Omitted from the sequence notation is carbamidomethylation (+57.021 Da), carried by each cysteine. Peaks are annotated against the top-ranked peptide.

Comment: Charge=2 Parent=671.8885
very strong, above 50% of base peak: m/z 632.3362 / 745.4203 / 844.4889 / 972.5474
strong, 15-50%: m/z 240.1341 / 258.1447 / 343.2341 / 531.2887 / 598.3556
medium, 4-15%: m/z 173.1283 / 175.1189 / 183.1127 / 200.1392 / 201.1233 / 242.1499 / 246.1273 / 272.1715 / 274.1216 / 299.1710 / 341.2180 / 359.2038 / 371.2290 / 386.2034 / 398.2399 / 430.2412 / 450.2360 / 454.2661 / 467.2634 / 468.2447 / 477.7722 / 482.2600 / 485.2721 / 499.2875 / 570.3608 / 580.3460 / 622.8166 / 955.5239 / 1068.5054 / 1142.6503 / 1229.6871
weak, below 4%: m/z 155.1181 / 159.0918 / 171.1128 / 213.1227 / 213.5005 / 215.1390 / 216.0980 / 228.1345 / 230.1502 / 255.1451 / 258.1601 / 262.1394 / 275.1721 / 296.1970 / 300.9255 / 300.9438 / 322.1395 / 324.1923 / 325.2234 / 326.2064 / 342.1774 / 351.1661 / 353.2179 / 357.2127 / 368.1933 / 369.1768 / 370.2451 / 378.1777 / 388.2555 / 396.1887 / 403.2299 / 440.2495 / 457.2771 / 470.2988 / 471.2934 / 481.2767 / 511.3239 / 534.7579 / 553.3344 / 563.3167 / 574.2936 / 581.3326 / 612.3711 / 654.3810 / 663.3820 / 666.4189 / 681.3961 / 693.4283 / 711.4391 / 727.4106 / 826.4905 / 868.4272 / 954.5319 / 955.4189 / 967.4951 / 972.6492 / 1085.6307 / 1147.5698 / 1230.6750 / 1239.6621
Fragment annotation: y(1) +R (175.12), y(2) +P (272.17), y(3) +S (359.20), y(4) +A (430.24), y(5) +T (531.29), y(6) +T (632.34), y(7) +I (745.42), y(8) +V (844.49), y(9) +Q (972.55), y(10) +L (1085.63), y(11) +G (1142.65), y(12) +S (1229.69), b(2) +LS (201.12), b(3) +G (258.14), b(4) +L (371.23), b(5) +Q (499.29), b(6) +V (598.36), b(7) +I (711.44), y(2)-NH3 (255.15), y(3)-NH3 (342.18), y(7)-H2O (727.41), y(9)-H2O (954.53), y(9)-NH3 (955.52), y(9)-H2O++ (477.77), y(11)-NH3++ (563.32), b(2)-H2O (183.11), b(3)-H2O (240.13), b(4)-H2O (353.22), b(5)-H2O (481.28), b(5)-NH3 (482.26), b(6)-H2O (580.35), b(6)-NH3 (581.33), b(7)-H2O (693.43), a(2) (173.13), a(3) (230.15), a(4) (343.23), a(5) (471.29), a(6) (570.36), GL internal (171.11), QV-CO internal (200.14), IT internal (215.14), QV internal (228.13), LQ internal (242.15), GLQ internal (299.17), LQV internal (341.22), SGLQ internal (386.20), GLQV internal (398.24)
Top candidate: LSGLQVITTASPR, 0.99
Mods: none | Elemental formula: C58H103N17O19 | Monoisotopic mass: 1341.7616 Da | Precursor mass error: +0.6 ppm

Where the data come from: Recorded for this sample: organism: Botrytis cinerea; strain: B05.10; material: mycelium; genotype: wild type; medium: YEPD; extract: anti-lactyllysine enriched tryptic peptides. Proteolysis was carried out with trypsin. Fragmentation by HCD; spectra measured on Q Exactive HF.